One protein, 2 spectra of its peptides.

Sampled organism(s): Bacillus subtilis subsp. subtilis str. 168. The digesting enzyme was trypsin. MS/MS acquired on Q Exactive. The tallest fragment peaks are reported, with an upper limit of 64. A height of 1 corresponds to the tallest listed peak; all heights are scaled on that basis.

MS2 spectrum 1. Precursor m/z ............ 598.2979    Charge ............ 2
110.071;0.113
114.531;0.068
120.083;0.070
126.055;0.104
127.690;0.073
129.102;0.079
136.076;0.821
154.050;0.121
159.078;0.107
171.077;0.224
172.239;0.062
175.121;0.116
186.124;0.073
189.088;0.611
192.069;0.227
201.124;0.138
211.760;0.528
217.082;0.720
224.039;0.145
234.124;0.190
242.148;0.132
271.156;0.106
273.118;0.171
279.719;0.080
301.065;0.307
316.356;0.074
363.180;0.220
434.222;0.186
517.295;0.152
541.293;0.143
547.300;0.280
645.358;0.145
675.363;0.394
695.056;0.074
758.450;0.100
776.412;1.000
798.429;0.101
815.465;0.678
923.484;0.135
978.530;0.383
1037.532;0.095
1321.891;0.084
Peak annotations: 175.121: y1 +R; 363.180: y3 +GM; 434.222: y4 +A; 547.300: y5 +L; 675.363: y6 +Q; 776.412: y7 +T; 923.484: y8 +F; 1037.532: y9 +N; 159.078: b2 +AS; 273.118: b3 +N; 120.083: immonium F
Proposed sequence: ASNFTQLAGMR - high

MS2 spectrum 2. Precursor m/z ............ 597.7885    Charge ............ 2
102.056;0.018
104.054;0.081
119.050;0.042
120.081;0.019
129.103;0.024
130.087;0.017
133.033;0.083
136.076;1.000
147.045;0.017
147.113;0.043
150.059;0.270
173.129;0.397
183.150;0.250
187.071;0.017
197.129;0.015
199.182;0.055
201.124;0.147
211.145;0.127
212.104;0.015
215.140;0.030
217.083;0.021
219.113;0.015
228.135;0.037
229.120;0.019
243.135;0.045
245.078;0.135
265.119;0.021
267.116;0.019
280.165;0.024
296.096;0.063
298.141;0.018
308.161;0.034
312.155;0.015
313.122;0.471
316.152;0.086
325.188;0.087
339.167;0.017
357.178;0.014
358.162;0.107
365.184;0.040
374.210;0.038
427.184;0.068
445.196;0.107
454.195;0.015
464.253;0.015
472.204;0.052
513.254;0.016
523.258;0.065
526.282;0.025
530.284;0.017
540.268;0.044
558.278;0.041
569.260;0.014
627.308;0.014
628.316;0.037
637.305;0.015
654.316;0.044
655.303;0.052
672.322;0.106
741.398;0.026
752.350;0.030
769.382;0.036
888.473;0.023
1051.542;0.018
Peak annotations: 150.059: y1 +M; 313.122: y2 +Y; 523.258: y4 +PI; 637.305: y5 +N; 201.124: b2 +SL; 316.152: b3 +D; 445.196: b4 +E; 558.278: b5 +L; 672.322: b6 +N; 769.382: b7 +P; 298.141: b3-H2O; 427.184: b4-H2O; 540.268: b5-H2O; 654.316: b6-H2O; 655.303: b6-NH3; 752.350: b7-NH3; 173.129: a2; 530.284: a5; 183.150: internal-PI-CO; 211.145: internal-PI; 212.104: internal-NP; 215.140: internal-EL-CO; 217.083: internal-DE-CO; 228.135: internal-LN; 229.120: internal-LD; 243.135: internal-EL; 245.078: internal-DE; 325.188: internal-LNP; 339.167: internal-ELN-H2O; 357.178: internal-ELN; 358.162: internal-LDE; 374.210: internal-PIY; 472.204: internal-DELN; 102.056: immonium E; 104.054: immonium M; 136.076: immonium Y
Proposed sequence: SLDELNPIYM - high

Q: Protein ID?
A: DNA-directed RNA polymerase subunit beta' (rpoC, P37871).

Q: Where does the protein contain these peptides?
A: SLDELNPIYM (719-728), ASNFTQLAGMR (738-748).

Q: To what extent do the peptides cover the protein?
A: The peptides cover 21 of the 1199 residues, i.e. 2%.